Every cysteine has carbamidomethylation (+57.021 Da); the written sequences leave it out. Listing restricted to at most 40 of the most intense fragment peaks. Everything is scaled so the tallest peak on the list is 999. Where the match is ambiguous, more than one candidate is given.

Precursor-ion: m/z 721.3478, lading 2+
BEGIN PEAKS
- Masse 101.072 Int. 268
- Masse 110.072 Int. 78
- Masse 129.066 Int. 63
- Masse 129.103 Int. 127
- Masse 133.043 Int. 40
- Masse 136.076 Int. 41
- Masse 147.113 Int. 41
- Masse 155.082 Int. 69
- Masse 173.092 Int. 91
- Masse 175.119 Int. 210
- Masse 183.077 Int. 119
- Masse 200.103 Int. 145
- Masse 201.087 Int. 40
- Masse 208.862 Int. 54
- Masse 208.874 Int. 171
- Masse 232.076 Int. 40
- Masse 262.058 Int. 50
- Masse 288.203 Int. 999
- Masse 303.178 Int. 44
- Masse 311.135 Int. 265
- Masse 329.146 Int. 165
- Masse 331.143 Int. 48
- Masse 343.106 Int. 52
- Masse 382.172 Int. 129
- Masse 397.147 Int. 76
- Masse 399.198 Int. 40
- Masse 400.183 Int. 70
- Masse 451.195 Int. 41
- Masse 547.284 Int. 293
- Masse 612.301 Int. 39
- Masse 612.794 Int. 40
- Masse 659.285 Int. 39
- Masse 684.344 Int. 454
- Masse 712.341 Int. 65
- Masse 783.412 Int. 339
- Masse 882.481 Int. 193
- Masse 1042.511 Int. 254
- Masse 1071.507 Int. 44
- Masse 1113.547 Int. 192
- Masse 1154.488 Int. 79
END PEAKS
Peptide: EAQACVVHGSDLR - 0.99
Mods: only the fixed ones | Formula: C58H96N20O21S | Monoisotopic mass: 1440.6780 Da | Error: +2.1 ppm | Share of listed intensity explained: 85% | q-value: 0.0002 | Observed mass: 1440.681 Da | Residues whose order the peaks leave open: E1-A2, G9-D11
Peak annotations: y2 = 288.203, y6 = 684.344, y7 = 783.412, y5 = 547.284, immonium Q = 101.072, b3-H2O = 311.135, y9 = 1042.511, y1 = 175.119, y8 = 882.481, y10 = 1113.547, b3 = 329.146, int. AQ = 200.103, b4-H2O = 382.172, b2-H2O = 183.077, a2 = 173.092, b11 = 1154.488, immonium H = 110.072, int. HGSD = 397.147, b4 = 400.183, precursor-H2O^2 = 712.341, int. ACV = 331.143, y11-NH3^2 = 612.794, immonium C(cam) = 133.043, b2 = 201.087, int. AC = 232.076, y11-H2O^2 = 612.301, b6 = 659.285

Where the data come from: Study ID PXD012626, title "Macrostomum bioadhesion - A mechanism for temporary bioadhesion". Sample: Macrostomum lignano. Recorded for this sample: strain: DV1; material: tail tissue; extract: deglycosylated. The enzyme used for digestion was trypsin. Instrument: Q Exactive, HCD.